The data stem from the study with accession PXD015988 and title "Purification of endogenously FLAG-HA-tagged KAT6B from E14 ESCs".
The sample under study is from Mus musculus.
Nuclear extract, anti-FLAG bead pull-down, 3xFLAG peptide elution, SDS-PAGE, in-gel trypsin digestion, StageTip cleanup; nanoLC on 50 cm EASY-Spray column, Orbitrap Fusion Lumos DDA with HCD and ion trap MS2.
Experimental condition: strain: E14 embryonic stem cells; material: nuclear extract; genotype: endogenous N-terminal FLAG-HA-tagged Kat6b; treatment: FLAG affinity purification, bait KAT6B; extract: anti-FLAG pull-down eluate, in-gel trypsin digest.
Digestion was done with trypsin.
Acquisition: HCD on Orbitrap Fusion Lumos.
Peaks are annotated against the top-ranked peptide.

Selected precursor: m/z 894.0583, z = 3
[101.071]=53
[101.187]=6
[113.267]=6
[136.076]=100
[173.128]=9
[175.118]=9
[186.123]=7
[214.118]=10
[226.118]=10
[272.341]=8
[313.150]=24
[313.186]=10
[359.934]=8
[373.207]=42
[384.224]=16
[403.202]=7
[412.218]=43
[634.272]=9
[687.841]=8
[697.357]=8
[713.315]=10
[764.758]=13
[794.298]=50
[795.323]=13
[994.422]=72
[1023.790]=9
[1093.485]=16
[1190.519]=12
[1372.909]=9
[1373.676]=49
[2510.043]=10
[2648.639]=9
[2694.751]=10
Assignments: 175.118 [y1 +R] | 634.272 [y5] | 794.298 [y6 +C(+57.02)] | 994.422 [y8 +TV] | 1093.485 [y9 +V] | 214.118 [b2 +NV] | 313.186 [b3 +V] | 697.357 [b6 +QQQ] | 1190.519 [b10] | 186.123 [a2] | 101.071 [immonium Q] | 136.076 [immonium Y]
Match: NVVQQQFC(+57.02)GEYAYVTVC(+57.02)NQC(+57.02)GR 0.90
Modified residues: carbamidomethylation on C8, carbamidomethylation on C17 and carbamidomethylation on C20; Elemental formula: C112H170N34O37S3; Precursor mass error: -3.6 ppm; Explained intensity: 53%; Backbone bonds with an ion: 9 of 21; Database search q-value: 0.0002; Taxon: Mus musculus; Measured neutral mass: 2679.153 Da; Order not fixed by the main ion series: N1-V2, F7-E10, Y11-Y13, T15-V16, N18-G21